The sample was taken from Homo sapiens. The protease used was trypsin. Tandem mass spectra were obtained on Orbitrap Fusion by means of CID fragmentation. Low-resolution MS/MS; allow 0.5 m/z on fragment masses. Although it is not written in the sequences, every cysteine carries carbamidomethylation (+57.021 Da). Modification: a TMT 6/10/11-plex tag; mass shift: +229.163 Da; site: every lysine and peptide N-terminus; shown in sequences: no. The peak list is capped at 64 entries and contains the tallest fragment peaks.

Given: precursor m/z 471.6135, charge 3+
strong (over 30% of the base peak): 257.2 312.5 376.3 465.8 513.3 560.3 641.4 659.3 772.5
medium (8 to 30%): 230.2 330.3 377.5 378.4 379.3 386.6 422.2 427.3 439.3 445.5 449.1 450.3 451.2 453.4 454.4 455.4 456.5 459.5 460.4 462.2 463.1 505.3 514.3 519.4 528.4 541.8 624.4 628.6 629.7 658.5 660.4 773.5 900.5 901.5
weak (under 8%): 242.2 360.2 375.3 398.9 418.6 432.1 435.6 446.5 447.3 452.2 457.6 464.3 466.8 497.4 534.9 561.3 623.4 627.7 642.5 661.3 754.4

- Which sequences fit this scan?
  DSQVLQHK
Confidence: near certain
Also possible: n/a

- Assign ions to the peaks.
  376.3 y1, 513.3 y2, 257.2 y2^2, 641.4 y3, 427.3 y5^2, 534.9 y7^2, 560.3 b3, 659.3 b4, 330.3 b4^2, 772.5 b5, 900.5 b6, 519.4 b7^2, 623.4 y3-H2O, 624.4 y3-NH3, 465.8 p-H2O^3, 514.3 y2 13C, 561.3 b3 13C, 642.5 y3 13C, 660.4 b4 13C, 773.5 b5 13C, 901.5 b6 13C

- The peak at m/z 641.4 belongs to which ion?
  m/z 641.4 is labelled y3, which refers to the last 3 residues (QHK), charge 1+.

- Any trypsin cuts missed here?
  No.